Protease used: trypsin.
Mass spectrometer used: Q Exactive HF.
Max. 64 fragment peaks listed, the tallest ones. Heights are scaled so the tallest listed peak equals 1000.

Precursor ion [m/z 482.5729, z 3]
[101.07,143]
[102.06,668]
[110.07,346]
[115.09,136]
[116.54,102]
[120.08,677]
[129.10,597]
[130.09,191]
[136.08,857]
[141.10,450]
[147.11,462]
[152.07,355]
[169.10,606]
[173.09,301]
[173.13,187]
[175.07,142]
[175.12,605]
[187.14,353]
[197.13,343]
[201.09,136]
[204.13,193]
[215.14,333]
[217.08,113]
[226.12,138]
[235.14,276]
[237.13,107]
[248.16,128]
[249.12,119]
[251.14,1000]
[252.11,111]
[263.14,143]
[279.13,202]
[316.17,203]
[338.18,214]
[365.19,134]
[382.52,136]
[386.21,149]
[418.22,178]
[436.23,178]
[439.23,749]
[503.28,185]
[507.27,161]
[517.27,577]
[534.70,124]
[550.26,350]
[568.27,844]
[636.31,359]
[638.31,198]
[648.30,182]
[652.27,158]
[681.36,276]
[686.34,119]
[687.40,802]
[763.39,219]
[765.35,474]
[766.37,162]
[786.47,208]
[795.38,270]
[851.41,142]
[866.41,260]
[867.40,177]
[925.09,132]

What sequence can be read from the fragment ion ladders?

The precursor has m/z 482.5729 and charge 3+, which gives a neutral mass of 1444.697 Da.

Here is the y series, read from the C-terminus and starting from water plus a proton (19.018):
y1 175.12: +156.10 = R
y2 338.18: +163.06 = Y
y3 439.23: +101.05 = T
y4 568.27: +129.04 = E
y5 681.36: +113.09 = L/I
Subtracting the last y ion from MH+: 764.34 = unidentified residues

We read the b series from the N-terminus, starting from a proton (1.007):
b(n) 365.19: +364.18 = unidentified residues
b(n) 436.23: +71.04 = A
b(n) 507.27: +71.04 = A
b(n) 636.31: +129.04 = E
b(n) 765.35: +129.04 = E

That gives [gap 364.18]AAEELETYR; these steps do not settle the rest. Each L may be isoleucine.

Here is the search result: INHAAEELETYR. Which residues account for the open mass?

364.18 = INH (calculated 364.186)
Its calculated mass is 1444.695 Da, and the precursor gives 1444.697.

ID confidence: 0.99
What each peak is:
mz,ion
175.12,y1
338.18,y2
439.23,y3
568.27,y4
681.36,y5
365.19,b3
436.23,b4
507.27,b5
636.31,b6
765.35,b7
550.26,y4-H2O
418.22,b4-H2O
102.06,Imm-E
110.07,Imm-H
136.08,Imm-Y